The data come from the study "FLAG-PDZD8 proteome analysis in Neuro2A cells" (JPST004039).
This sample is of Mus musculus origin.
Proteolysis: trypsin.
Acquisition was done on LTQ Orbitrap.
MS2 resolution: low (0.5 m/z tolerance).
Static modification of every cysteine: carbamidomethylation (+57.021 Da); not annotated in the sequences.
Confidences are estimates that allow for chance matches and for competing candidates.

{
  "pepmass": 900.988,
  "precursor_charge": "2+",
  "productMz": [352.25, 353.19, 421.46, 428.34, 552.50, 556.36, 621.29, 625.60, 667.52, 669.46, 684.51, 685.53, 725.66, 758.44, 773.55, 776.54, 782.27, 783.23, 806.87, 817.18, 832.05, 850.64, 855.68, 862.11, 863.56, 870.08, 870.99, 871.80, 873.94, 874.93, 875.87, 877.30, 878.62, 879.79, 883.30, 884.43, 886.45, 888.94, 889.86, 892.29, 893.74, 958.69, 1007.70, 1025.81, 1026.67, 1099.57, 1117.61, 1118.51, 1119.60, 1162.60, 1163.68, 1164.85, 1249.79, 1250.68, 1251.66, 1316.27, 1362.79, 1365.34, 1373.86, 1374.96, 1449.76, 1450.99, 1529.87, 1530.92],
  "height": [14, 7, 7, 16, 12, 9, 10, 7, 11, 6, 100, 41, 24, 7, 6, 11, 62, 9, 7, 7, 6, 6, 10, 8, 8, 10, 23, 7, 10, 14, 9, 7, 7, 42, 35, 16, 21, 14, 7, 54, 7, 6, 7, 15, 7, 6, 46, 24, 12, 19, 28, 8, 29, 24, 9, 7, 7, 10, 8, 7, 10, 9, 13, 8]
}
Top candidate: THLSLSHEPDKKGVPR
Match confidence: 99%
Modifications: none | Bonds covered: 11 of 15 | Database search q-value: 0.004 | From protein: Monofunctional C1-tetrahydrofolate synthase, mitochondrial (Mthfd1l, Q3V3R1) | Residues: 909-924 | Observed mass: 1799.961 Da | Residues the ladder does not order: E8-D10, G13-V14, P15-R16
Matched peaks: y4 = 428.34; y5 = 556.36; y6 = 684.51; y9 = 1025.81; y10 = 1162.60; y11 = 1249.79; y11²⁺ = 625.60; y12 = 1362.79; y13 = 1449.76; y13²⁺ = 725.66; y14²⁺ = 782.27; y15²⁺ = 850.64; b3 = 352.25; b5 = 552.50; b7 = 776.54; b10 = 1117.61; b12 = 1373.86; b14 = 1529.87; y6-NH3 = 667.52; y8-H2O = 878.62; y9-H2O = 1007.70; b6-H2O = 621.29; b7-H2O = 758.44; b10-H2O = 1099.57; precursor-H2O²⁺ = 892.29; y6+i = 685.53; y9+i = 1026.67; b10+i = 1118.51; y11+i = 1250.68; b12+i = 1374.96; b14+i = 1530.92